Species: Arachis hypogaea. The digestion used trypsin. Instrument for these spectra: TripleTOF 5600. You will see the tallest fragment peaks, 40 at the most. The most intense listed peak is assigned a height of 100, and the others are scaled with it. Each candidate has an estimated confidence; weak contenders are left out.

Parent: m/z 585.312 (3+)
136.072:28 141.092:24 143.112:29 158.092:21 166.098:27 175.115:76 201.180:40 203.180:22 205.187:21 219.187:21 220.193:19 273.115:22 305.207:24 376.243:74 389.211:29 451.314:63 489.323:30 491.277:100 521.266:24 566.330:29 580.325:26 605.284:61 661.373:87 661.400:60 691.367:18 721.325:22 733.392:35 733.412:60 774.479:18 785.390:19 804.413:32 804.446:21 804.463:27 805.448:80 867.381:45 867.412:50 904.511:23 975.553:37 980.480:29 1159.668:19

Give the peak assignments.
175.12	y1
389.21	y3
605.28	y5
867.38	y7
980.48	y8
376.24	b1
491.28	b2
661.37	b4
774.48	b5
158.09	y1-NH3
273.12	y2-NH3

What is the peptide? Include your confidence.
(+304.21)-ADLGIIFDTDVDR
Confidence in the match: near certain, 99%

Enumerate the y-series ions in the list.
y1, y3, y5, y7 and y8.

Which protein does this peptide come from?
phosphoglucomutase (alpha-D-glucose-1,6-bisphosphate-dependent) (Ahy_A09g041484, A0A445BCX8), residues 365 to 377; number of other genes with the same peptide: 1.